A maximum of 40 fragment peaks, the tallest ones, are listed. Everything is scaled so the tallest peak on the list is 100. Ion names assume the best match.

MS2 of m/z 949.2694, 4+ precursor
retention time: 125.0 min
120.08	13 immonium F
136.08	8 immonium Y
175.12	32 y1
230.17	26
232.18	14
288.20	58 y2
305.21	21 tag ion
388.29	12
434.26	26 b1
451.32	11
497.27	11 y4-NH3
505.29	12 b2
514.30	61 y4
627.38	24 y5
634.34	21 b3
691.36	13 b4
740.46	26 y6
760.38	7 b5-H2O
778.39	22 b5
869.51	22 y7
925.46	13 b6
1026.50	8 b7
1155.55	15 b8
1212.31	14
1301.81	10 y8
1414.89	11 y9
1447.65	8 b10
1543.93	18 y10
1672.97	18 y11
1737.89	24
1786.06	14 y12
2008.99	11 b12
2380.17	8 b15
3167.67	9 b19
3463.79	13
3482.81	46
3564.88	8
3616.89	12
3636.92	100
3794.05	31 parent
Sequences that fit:
* (+304.21)-EAEGSFTEYEK(+304.21)EIEELK(+304.21)ELLPEIR, 99%
Elemental formula: C152[13C]21H276N32[15N]6O55; Calculated mass: 3793.0495 Da; Bond coverage: 20 of 23; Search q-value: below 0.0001; Protein match: Nuclear autoantigenic sperm protein (Nasp, Q99MD9); Species: Mus musculus; Measured neutral mass: 3793.048 Da

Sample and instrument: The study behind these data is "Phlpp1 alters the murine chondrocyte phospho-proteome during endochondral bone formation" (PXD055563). The sample was prepared from Mus musculus. Sample details: material: chondrocytes; extract: total protein (unenriched); fraction: 09. For digestion, trypsin was used. For these measurements the instrument was Orbitrap Fusion Lumos.